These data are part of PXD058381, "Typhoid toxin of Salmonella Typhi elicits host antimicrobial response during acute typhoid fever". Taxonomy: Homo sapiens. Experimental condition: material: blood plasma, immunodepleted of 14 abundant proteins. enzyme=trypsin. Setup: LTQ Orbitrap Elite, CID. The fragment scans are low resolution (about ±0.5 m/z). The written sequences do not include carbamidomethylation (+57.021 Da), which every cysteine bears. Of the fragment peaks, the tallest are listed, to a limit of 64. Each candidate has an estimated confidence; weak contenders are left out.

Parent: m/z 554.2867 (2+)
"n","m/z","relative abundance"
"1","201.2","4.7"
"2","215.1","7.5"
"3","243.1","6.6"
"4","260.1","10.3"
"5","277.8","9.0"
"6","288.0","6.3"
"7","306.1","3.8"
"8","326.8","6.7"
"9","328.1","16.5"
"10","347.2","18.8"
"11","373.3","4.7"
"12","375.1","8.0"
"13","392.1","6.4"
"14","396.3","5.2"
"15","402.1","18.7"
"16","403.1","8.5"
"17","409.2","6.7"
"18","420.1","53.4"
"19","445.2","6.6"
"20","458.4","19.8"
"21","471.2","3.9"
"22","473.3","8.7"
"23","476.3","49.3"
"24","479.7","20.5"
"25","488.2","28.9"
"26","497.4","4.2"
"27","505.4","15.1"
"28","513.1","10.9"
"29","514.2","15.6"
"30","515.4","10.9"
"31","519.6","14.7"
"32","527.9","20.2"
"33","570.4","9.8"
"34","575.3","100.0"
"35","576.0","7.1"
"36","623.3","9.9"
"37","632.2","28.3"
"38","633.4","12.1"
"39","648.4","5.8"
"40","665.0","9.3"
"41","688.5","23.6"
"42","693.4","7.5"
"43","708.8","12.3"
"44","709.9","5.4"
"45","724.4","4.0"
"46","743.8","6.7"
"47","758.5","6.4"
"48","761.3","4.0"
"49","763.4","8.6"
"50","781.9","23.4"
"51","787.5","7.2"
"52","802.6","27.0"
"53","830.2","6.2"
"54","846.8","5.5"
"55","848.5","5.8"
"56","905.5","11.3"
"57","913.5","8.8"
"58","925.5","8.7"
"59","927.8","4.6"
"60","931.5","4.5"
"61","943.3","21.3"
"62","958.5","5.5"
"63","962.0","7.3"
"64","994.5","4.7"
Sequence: (+27.99)-NYNLVESLK, probability 90%
Mods: formylation on the N-terminus | Monoisotopic mass: 1106.5608 Da | Backbone bonds with an ion: 6 of 8 | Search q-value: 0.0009 | Protein match: Heparin cofactor 2 (SERPIND1, P05546) | Location: 402-410 | Taxon: Homo sapiens | Precursor neutral mass: 1106.559 Da | Residues the ladder does not order: N1-Y2, L8-K9
Peak labels:
260.1  y2
347.2  y3
476.3  y4
575.3  y5
688.5  y6
306.1  b2
420.1  b3
632.2  b5
761.3  b6
848.5  b7
402.1  b3-H2O
392.1  a3
633.4  b5 iso1